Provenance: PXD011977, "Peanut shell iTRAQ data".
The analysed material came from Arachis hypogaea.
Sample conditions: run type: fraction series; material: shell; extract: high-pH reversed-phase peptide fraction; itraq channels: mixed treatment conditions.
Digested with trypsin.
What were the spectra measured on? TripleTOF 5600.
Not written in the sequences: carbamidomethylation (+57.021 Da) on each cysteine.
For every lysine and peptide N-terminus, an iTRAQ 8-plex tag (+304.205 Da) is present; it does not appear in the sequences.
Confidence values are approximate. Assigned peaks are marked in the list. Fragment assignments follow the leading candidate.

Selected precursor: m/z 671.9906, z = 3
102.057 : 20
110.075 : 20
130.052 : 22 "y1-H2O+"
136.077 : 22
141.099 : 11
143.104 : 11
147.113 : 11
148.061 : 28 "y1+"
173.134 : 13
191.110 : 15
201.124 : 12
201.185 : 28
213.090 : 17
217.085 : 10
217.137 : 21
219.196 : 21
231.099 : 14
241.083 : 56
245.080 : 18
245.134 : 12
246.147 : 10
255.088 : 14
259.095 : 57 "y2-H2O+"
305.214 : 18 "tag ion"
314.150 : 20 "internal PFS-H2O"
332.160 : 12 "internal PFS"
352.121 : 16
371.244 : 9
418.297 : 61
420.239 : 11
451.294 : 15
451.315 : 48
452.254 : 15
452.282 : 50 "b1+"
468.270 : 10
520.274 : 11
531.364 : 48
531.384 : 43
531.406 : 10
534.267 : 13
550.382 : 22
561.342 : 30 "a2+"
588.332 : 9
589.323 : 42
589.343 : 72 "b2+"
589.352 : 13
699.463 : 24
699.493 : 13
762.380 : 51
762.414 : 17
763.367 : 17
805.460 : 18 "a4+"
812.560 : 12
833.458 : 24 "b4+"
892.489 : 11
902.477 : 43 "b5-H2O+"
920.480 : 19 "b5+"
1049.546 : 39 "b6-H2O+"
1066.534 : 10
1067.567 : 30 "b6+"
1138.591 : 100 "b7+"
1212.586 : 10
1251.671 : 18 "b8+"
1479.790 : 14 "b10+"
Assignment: FHPFSFALLDEEEE 0.99
Calculated monoisotopic mass: 2012.9674 Da; Neutral mass: 2012.950 Da